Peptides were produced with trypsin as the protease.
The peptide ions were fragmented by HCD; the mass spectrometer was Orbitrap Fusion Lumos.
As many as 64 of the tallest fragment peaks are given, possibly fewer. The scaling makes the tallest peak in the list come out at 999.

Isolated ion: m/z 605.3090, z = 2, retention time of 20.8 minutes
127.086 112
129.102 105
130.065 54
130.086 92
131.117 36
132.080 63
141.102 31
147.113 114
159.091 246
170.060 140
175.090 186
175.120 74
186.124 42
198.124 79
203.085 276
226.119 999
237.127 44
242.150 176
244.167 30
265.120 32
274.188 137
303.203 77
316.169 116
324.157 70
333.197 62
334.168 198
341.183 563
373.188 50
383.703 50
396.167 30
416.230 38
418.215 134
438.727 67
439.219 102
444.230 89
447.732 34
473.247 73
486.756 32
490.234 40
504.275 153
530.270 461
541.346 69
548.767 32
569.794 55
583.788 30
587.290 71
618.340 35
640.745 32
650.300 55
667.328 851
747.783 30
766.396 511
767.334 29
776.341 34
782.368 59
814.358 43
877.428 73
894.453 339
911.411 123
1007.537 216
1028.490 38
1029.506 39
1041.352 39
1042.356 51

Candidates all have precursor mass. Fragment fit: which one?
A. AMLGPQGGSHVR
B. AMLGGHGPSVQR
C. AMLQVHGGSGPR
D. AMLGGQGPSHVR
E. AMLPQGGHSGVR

Candidate C, AMLQVHGGSGPR.

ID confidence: very strong
Fragment ions: 175.09 a2+, 175.12 y1+, 203.09 b2+, 242.15 internal-LQ, 316.17 b3+, 334.17 y7++, 373.19 internal-MLQ, 383.70 y8++, 416.23 y4+, 438.73 y9-H2O++, 439.22 y9-NH3++, 444.23 b4+, 447.73 y9++, 473.25 y5+, 504.28 y10++, 530.27 y6+, 569.79 y11++, 650.30 y7-NH3+, 667.33 y7+, 766.40 y8+, 877.43 y9-NH3+, 894.45 y9+, 1007.54 y10+